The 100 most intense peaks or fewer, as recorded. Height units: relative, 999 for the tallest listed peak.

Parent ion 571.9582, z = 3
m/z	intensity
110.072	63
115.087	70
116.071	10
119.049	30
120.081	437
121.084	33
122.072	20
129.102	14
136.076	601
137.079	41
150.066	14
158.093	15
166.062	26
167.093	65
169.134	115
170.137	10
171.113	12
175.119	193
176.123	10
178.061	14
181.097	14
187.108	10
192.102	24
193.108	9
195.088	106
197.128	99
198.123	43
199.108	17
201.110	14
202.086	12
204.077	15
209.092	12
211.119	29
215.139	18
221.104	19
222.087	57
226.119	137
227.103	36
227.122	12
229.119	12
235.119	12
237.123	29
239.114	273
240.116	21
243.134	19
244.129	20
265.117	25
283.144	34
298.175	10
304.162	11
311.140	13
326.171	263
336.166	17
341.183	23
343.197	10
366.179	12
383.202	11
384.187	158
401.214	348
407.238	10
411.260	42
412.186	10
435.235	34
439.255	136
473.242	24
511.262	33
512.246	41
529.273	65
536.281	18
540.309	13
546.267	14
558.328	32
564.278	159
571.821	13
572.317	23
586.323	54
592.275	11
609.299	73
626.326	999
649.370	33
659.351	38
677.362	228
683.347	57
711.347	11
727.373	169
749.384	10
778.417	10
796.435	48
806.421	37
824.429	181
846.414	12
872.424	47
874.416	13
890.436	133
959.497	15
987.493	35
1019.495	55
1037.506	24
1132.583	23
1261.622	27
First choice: THPVEIFYTPQPER [high, 99%]
Molecular formula: C79H116N20O23; Theoretical neutral mass: 1712.8522 Da; Precursor neutral mass: 1712.853 Da; Stretches of unproven order: T1-H2
Marked peaks: 175.119 (y(1)) | 304.162 (y(2)) | 401.214 (y(3)) | 201.110 (y(3)^2+) | 529.273 (y(4)) | 626.326 (y(5)) | 727.373 (y(6)) | 890.436 (y(7)) | 1037.506 (y(8)) | 239.114 (b(2)) | 336.166 (b(3)) | 435.235 (b(4)) | 564.278 (b(5)) | 677.362 (b(6)) | 824.429 (b(7)) | 987.493 (b(8)) | 158.093 (y(1)-NH3) | 383.202 (y(3)-H2O) | 384.187 (y(3)-NH3) | 511.262 (y(4)-H2O) | 512.246 (y(4)-NH3) | 609.299 (y(5)-NH3) | 872.424 (y(7)-H2O) | 1019.495 (y(8)-H2O) | 1132.583 (y(9)-H2O) | 1261.622 (y(10)-H2O) | 221.104 (b(2)-H2O) | 546.267 (b(5)-H2O) | 659.351 (b(6)-H2O) | 806.421 (b(7)-H2O) | 211.119 (a(2)) | 407.238 (a(4)) | 536.281 (a(5)) | 649.370 (a(6)) | 796.435 (a(7)) | 959.497 (a(8)) | 169.134 (internal PV-CO) | 171.113 (internal TP-CO) | 181.097 (internal TP-H2O) | 197.128 (internal PV) | 198.123 (internal PQ-CO) | 199.108 (internal TP) | 209.092 (internal PE-H2O) | 215.139 (internal EI-CO) | 226.119 (internal PQ) | 227.103 (internal PE) | 229.119 (internal VE) | 235.119 (internal HP) | 237.123 (internal YT-CO) | 243.134 (internal EI) | 265.117 (internal YT) | 283.144 (internal FY-CO) | 311.140 (internal FY) | 326.171 (internal PVE) | 412.186 (internal FYT) | 439.255 (internal PVEI) | 586.323 (internal PVEIF) | 749.384 (internal PVEIFY) | 110.072 (H immonium) | 120.081 (F immonium) | 136.076 (Y immonium) | 121.084 (F immonium iso1) | 137.079 (Y immonium iso1) | 170.137 (internal PV-CO iso1) | 176.123 (y(1) iso1) | 227.122 (internal PQ iso1) | 240.116 (b(2) iso1)

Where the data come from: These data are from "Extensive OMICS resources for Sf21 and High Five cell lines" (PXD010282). The study's record names Spodoptera frugiperda and Trichoplusia ni. Protease for the digest: trypsin. Note that fragments of known charge are reported as if singly charged.